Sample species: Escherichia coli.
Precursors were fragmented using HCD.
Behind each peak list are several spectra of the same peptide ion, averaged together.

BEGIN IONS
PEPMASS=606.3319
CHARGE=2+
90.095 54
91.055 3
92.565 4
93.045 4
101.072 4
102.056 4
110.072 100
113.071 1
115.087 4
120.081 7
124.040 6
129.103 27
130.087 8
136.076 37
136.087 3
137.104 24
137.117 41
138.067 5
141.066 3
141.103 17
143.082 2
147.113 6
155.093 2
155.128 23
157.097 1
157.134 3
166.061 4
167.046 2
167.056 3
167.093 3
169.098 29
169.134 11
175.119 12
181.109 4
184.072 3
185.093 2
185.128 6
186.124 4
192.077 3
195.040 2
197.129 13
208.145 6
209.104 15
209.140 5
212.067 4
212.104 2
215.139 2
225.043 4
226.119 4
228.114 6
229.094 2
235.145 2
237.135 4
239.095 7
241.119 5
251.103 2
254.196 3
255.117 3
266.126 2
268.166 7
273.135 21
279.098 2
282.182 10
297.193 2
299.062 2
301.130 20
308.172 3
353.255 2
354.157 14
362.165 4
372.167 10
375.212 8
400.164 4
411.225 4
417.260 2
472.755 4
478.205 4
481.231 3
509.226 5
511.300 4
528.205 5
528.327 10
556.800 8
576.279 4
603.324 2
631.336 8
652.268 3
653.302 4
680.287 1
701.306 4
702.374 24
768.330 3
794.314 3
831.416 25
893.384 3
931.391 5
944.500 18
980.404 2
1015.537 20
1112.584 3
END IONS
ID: VPALEACPQKR
Chance of being right: 99%
Mods: none
Formula: C52H90N16O15S
Matched intensity: 20%
Backbone bonds with an ion: 8 of 10
Species: Escherichia coli
Peaks accounted for: 831.42 = y7 | 702.37 = y6 | 1015.54 = y9 | 944.50 = y8 | 197.13 = b2 | 175.12 = y1 | 169.13 = a2 | 528.33 = y4 | 556.80 = y10^2+ | 631.34 = y5 | 268.17 = b3 | 101.07 = Imm-Q | 472.76 = y8^2+ | 102.06 = Imm-E | 511.30 = y4-17 | 1112.58 = y10